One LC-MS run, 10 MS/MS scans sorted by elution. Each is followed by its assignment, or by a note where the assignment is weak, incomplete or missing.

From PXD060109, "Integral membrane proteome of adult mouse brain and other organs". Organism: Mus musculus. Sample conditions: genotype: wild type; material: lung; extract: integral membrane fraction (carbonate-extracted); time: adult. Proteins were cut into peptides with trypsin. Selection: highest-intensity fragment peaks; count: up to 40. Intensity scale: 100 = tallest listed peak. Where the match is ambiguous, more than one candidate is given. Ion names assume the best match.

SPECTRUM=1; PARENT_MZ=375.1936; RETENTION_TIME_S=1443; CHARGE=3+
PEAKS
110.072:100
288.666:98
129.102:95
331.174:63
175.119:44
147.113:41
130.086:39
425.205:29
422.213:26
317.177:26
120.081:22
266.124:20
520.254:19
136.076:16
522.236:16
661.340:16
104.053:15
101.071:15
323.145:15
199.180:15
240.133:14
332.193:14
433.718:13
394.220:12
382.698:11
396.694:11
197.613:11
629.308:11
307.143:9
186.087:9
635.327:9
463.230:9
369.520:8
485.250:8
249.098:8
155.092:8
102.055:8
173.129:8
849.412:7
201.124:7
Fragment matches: y1-18 (129.10), y1 (147.11), y1-17 (130.09), y7-17^2 (425.21), immonium Q (101.07), b2-18 (240.13), y7^2 (433.72), precursor-17^3 (369.52), immonium E (102.06), y7-17 (849.41)
Top candidate: KEVC[+47.9847]ELQVK (less likely)

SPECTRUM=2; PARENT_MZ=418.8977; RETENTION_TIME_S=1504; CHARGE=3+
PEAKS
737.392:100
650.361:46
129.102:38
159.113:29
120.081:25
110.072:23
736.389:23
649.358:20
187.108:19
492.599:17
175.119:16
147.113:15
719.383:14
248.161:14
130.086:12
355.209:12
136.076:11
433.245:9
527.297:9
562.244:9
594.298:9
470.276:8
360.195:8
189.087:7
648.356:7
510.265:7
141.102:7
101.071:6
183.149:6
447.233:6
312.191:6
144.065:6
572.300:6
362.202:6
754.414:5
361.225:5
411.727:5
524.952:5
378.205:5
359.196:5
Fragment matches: y8-17 (737.39), y1-18 (129.10), immonium H (110.07), y1 (147.11), y1-17 (130.09), y5 (433.25), y9^2 (470.28), a2 (189.09), b10-18^2 (510.27), b5 (572.30), y4 (362.20), y8 (754.41), b7^2 (411.73)
Top candidate: DTVK[+57.0215]ALHASGAK (less likely)

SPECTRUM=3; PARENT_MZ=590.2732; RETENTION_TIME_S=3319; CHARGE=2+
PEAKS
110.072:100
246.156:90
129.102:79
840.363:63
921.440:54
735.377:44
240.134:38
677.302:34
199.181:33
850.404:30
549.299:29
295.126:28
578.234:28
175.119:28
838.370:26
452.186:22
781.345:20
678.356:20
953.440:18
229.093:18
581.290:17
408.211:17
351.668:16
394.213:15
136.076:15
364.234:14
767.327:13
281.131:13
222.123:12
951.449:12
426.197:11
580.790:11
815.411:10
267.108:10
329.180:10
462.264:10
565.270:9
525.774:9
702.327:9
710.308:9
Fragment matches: y1 (175.12), y7 (781.35), b2 (229.09), y9 (951.45), y6 (710.31)
Top candidate: [+57.0215]-GNGIAFSDGER (less likely); GNGIAFSD[+57.0215]GER (less likely); GNGIAFSDGE[+57.0215]R (less likely)

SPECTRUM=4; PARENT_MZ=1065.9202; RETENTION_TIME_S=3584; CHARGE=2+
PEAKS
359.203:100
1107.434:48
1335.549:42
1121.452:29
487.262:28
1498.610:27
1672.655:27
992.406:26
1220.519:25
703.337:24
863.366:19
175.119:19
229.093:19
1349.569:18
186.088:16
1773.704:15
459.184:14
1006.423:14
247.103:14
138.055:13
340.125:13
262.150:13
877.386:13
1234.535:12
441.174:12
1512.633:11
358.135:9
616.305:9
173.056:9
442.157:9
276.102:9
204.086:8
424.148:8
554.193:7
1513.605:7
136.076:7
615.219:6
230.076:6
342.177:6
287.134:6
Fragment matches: y3 (359.20), y9 (1107.43), y11 (1335.55), y4 (487.26), y12 (1498.61), y13 (1672.66), y8 (992.41), y10 (1220.52), y6 (703.34), y7 (863.37), y1 (175.12), internal GQ (186.09), y14 (1773.70), b5 (459.18), b4-18 (340.13), y2 (262.15), b5-18 (441.17), b4 (358.14), y5 (616.31), b2 (173.06), b5-17 (442.16), internal TC[+71.0371] (276.10), internal TC[+71.0371]YD (554.19), immonium Y (136.08), b6-18 (615.22), b3 (230.08), y3-17 (342.18), internal GQT (287.13)
Top candidate: GDGQTC[+71.0371]YDIDEC[+57.0215]SEQPSR (highly likely)

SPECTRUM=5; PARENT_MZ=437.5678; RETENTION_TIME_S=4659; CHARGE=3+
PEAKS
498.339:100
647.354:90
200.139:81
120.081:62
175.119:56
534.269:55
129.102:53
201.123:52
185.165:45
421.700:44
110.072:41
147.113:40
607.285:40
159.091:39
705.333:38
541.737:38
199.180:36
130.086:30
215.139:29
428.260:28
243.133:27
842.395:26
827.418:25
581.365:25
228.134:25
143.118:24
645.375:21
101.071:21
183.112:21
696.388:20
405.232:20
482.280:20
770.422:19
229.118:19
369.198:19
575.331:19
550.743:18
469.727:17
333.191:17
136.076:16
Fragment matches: y1 (175.12), immonium H (110.07), a2 (199.18), y6 (827.42), immonium Q (101.07), y5 (696.39), y3 (482.28), y2 (369.20), y7-17^2 (469.73)
Top candidate: ILEQMDVIH[+57.0215]R (more likely than not)

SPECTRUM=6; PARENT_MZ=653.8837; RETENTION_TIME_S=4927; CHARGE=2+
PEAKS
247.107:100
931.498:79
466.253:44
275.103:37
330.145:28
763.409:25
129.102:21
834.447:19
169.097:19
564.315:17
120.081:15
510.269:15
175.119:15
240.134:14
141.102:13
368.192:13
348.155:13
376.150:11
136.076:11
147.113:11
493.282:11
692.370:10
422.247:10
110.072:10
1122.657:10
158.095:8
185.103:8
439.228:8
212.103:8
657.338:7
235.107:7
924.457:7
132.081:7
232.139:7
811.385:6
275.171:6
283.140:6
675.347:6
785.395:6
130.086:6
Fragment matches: no ion series assigned
Top candidate: unknown

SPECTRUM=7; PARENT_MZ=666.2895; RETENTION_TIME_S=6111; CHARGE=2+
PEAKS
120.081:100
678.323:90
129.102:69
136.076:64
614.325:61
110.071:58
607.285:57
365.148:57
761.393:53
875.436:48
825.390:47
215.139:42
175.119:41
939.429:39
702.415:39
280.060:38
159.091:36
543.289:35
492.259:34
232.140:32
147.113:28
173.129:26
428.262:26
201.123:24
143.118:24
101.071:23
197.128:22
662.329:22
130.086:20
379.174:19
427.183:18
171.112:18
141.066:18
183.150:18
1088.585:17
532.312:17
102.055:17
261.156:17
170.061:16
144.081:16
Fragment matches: immonium F (120.08), y6 (678.32), y6-64 (614.33), y5 (607.29), y7-64 (761.39), y8-64 (875.44), y7 (825.39), y1 (175.12), y8 (939.43), b3 (280.06), y5-64 (543.29), y4 (492.26), y2 (232.14), y4-64 (428.26), y3 (379.17)
Top candidate: AC[+47.9847]GLNFADLM[+15.9949]GR (highly likely)

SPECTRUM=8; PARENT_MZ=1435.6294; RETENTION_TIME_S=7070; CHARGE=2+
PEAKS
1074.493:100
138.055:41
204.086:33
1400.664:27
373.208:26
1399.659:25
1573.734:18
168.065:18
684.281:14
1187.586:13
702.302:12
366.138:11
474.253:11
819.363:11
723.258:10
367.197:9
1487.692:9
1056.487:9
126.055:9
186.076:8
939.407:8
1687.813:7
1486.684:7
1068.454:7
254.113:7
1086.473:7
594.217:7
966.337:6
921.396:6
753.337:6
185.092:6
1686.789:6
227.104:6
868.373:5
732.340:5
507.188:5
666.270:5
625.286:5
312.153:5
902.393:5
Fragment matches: y10 (1074.49), y13 13C (1400.66), y3 (373.21), y13 (1399.66), y15 (1573.73), y11 (1187.59), y4 (474.25), y7 (819.36), b6 (723.26), b4-98 (367.20), y14 13C (1487.69), y10-18 (1056.49), b10-98 (939.41), y14 (1486.68), b3-98 (254.11), b11-98 (1086.47), b5 (594.22), b9 (966.34), b8-98 (753.34), b2 (185.09), y16 (1686.79), internal PE (227.10), b9-98 (868.37), y6 (732.34), internal PS[+79.9663]LE (507.19), b6-98 (625.29), y8-18 (902.39)
Top candidate: SPS[+79.9663]LEEGADAFISSPDIPGTSEETPEK (about even); S[+79.9663]PSLEEGADAFISSPDIPGTSEETPEK (less likely)

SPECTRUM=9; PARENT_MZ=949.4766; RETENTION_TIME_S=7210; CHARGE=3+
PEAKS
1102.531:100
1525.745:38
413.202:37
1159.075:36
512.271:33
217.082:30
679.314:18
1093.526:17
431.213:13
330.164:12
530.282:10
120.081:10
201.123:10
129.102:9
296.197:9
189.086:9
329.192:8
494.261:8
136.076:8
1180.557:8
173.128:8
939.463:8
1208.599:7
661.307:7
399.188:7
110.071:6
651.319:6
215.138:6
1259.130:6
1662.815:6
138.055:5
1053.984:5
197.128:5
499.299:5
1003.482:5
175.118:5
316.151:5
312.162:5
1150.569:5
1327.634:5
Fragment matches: no ion series assigned
Top candidate: unknown

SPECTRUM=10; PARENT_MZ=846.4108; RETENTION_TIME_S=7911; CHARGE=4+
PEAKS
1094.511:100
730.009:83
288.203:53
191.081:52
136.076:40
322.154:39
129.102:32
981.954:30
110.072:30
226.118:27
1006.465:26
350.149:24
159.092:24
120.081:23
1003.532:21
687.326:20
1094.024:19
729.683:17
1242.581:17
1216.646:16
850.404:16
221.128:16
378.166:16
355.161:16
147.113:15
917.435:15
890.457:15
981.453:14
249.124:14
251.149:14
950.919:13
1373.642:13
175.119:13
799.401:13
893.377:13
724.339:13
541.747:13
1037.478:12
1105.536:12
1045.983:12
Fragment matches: y1-18 (129.10), immonium H (110.07), y18-18^2 (1006.47), immonium W (159.09), immonium F (120.08), y12^2 (687.33), b7 (850.40), y1 (147.11), b2 (251.15), y12 (1373.64)
Top candidate: HLND[+57.0215]DVVKIDFEDVIAEPEGTHSFDGIWK (less likely); HLNDD[+57.0215]VVKIDFEDVIAEPEGTHSFDGIWK (less likely)